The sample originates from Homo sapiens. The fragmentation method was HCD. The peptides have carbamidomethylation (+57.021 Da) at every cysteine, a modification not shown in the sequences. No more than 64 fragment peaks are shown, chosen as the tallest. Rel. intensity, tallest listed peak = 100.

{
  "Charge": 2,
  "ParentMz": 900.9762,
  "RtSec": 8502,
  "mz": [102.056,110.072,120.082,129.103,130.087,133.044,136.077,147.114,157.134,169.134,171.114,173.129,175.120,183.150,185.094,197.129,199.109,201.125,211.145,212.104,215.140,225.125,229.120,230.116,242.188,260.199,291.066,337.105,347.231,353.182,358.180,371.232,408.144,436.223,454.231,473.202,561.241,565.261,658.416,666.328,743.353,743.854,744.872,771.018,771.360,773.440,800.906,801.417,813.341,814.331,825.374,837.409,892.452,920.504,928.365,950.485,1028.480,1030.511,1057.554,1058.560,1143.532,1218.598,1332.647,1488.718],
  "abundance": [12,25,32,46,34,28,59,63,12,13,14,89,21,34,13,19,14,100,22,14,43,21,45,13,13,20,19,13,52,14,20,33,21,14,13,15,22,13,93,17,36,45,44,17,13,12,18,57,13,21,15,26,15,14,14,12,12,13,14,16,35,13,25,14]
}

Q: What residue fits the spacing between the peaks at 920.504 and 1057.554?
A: The step is 137.050; histidine (H) has residue mass 137.059 and matches it.

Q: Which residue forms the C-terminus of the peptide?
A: Lysine, i.e. K.

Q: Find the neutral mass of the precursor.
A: The expression (m/z − 1.00728) × 2 evaluates to 1799.938 Da.

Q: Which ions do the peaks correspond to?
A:
147.114: y1
260.199: y2
347.231: y3
658.416: y6
773.440: y7
920.504: y8
1057.554: y9
666.328: y11²⁺
800.906: y14²⁺
201.125: b2
371.232: b4
1143.532: b10
129.103: y1-H2O
130.087: y1-NH3
242.188: y2-H2O
173.129: a2
892.452: p-NH3²⁺
171.114: int. IG
197.129: int. TI-H2O
199.109: int. PT
215.140: int. TI
110.072: imm(H)
120.082: imm(F)
133.044: imm(C(cam))
1058.560: y9 M+1

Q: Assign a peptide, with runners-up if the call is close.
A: SIIGVNCHFDPTISLK
Probability correct: 0.99
Lower-ranked matches: n/a

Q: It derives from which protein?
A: Betaine--homocysteine S-methyltransferase 1 (BHMT, Q93088), residues 211 to 226.

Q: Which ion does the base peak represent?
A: m/z 201.125 represents b2, namely the first 2 residues (SI), charge 1+.

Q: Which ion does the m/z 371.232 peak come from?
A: Identity of m/z 371.232: b4 - the first 4 residues (SIIG), charge 1+.

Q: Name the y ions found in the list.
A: y1, y2, y3, y6, y7, y8, y9, y11 and y14.